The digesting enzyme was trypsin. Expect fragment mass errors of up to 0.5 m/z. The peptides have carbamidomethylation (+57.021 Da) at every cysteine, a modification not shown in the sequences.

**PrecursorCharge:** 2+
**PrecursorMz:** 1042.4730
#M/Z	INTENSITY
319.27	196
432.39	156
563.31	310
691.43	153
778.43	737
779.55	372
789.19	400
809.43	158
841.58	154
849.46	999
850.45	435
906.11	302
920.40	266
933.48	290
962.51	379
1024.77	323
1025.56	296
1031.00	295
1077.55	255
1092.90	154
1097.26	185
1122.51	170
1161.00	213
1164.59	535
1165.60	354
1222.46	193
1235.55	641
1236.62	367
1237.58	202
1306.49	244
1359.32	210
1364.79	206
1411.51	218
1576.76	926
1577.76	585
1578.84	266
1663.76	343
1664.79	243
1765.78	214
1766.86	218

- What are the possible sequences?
  1. ICFSPDEASDIASQMIGSR: high, 99%

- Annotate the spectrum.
  319.27 [y3] | 432.39 [y4] | 563.31 [y5] | 691.43 [y6] | 778.43 [y7] | 779.55 [y7 M+1] | 789.19 [y15++] | 849.46 [y8] | 850.45 [y8 M+1] | 906.11 [y17++] | 920.40 [b8] | 962.51 [y9] | 1077.55 [y10] | 1122.51 [b10] | 1164.59 [y11] | 1165.60 [y11 M+1] | 1235.55 [y12 or b11] | 1306.49 [b12] | 1364.79 [y13] | 1576.76 [y15] | 1577.76 [y15 M+1] | 1663.76 [y16] | 1664.79 [y16 M+1] | 1765.78 [b16] | 1766.86 [b16 M+1]

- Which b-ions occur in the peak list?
  b8, b10, b12 and b16.

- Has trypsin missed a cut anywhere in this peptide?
  Zero.

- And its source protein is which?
  Succinate--CoA ligase [ADP-forming] subunit beta, mitochondrial (CGI_10016417, K1QCQ5), residues 110 to 128 (shared; other genes: 3).

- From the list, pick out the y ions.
  y3, y4, y5, y6, y7, y8, y9, y10, y11, y13, y15, y16 and y17.